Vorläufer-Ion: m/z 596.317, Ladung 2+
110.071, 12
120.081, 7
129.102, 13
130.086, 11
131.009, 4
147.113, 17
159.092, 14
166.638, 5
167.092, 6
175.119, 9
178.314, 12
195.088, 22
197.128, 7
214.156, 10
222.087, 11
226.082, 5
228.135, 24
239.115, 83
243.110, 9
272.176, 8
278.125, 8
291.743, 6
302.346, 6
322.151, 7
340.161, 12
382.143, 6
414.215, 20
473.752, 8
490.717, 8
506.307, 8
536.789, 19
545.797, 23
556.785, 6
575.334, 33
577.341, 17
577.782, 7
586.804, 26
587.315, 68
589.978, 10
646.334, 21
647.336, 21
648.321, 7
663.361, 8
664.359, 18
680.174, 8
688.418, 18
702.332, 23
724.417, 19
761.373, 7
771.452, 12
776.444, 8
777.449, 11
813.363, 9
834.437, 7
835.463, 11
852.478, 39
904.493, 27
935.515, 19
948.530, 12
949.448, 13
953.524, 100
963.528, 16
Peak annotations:
- 175.12: y_1
- 506.31: y_4
- 577.34: y_5
- 724.42: y_6
- 852.48: y_7
- 953.52: y_8
- 545.80: y_9^2
- 239.12: b_2
- 340.16: b_3
- 835.46: y_7-17
- 935.52: y_8-18
- 536.79: y_9-18^2
- 322.15: b_3-18
- 587.32: parent-18^2
- 110.07: H immonium
- 120.08: F immonium
Rank 1: THTQFAALFR (near certain)
Formula: C55H82N16O14
Monoisotopic mass: 1190.6196 Da
Share of listed intensity explained: 44%
Cleavages seen: 7 of 9
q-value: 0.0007
Measured neutral mass: 1190.619 Da
Order taken from the database: A7-F9

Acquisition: Organisms in this study: Yarrowia lipolytica and Rhodotorula toruloides. The study tests whether lipid accumulation in nitrogen- or phosphorus-limited oleaginous yeasts comes from higher lipid biosynthetic flux or from less dilution by growth, using 13C-glucose tracing and quantitative proteomics in Rhodotorula toruloides and Yarrowia lipolytica. These runs are label-free, absolute-quantification proteomics of R. toruloides lysate spiked with the UPS2 standard and fractionated by reverse-phase HPLC. Conditions of this sample: strain: IFO0880; material: cells; method: label-free data-dependent acquisition, Orbitrap Fusion Lumos. The protein sample was treated with trypsin for digestion. The peptide ions were fragmented by HCD.